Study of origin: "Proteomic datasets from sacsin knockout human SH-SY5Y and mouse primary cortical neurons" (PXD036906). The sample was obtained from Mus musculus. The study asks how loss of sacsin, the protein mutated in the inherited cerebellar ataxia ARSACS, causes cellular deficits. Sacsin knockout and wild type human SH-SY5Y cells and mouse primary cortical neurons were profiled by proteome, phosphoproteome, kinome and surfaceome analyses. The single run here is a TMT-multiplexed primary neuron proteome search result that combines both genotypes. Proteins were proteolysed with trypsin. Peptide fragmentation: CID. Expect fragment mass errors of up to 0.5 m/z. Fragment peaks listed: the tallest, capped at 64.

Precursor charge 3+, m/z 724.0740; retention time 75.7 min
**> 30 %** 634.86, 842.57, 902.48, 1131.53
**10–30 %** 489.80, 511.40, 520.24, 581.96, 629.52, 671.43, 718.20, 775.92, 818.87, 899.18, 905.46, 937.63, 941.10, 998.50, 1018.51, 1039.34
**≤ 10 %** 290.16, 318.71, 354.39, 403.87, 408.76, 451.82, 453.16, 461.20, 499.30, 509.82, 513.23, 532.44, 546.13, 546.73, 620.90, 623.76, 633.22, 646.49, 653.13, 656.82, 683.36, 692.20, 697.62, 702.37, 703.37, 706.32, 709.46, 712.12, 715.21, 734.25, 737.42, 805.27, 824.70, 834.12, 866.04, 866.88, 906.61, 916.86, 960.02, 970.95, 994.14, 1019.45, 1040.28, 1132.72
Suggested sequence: [TMT6plex]-QLLSYALIHPATTLEDR, probability 0.99
Chemical formula: C95[13C]4H161N24[15N]O29
Calculated mass: 2169.1997 Da
Error: +0.2 ppm
Explained intensity: 53%
Backbone bonds with an ion: 9 of 16
Species: Mus musculus
Residues the ladder does not order: Q1-S4, Y5-A6, T12-E15
Peaks accounted for:
290.16	y_2
451.82	y_8++
453.16	b_2-H2O or b_6++
511.40	y_9-H2O++
520.24	y_9++
634.86	b_9++
671.43	b_4
683.36	b_10++
718.20	precursor-H2O+++
734.25	y_6
805.27	y_7
902.48	y_8
905.46	b_6
906.61	b_6 M+1
941.10	b_15++
998.50	b_16++
1018.51	b_7
1019.45	b_7 M+1
1039.34	y_9
1040.28	y_9 M+1
1131.53	b_8
1132.72	b_8 M+1